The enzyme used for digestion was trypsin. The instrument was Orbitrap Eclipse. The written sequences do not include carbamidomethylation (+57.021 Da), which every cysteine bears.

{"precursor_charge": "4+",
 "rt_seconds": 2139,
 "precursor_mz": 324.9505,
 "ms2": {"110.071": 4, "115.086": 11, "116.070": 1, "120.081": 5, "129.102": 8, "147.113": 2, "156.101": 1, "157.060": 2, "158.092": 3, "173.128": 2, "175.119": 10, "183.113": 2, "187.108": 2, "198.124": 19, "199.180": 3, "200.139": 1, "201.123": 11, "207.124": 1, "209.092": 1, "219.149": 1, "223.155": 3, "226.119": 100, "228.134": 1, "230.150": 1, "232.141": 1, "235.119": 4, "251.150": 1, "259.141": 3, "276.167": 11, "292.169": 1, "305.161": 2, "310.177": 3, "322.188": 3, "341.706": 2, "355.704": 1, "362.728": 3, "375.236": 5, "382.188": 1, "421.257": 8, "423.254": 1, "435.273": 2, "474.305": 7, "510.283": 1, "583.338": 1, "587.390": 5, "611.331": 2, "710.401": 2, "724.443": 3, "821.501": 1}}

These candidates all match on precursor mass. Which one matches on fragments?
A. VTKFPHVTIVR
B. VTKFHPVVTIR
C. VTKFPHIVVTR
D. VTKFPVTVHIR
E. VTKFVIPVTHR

Option C. Matched ions (b and y): 8 for A, 6 for B, 11 for C, 5 for D and 3 for E.

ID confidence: 0.99
What each peak is: 276.167 is y2, 201.123 is b2, 175.119 is y1, 474.305 is y4, 587.390 is y5, 375.236 is y3, 120.081 is imm(F), 110.071 is imm(H), 259.141 is y2-NH3, 158.092 is y1-NH3, 362.728 is y6^2, 724.443 is y6, 710.401 is b6, 173.128 is a2, 183.113 is b2-H2O, 821.501 is y7, 355.704 is b6^2, 382.188 is FPH internal, 510.283 is KFPH internal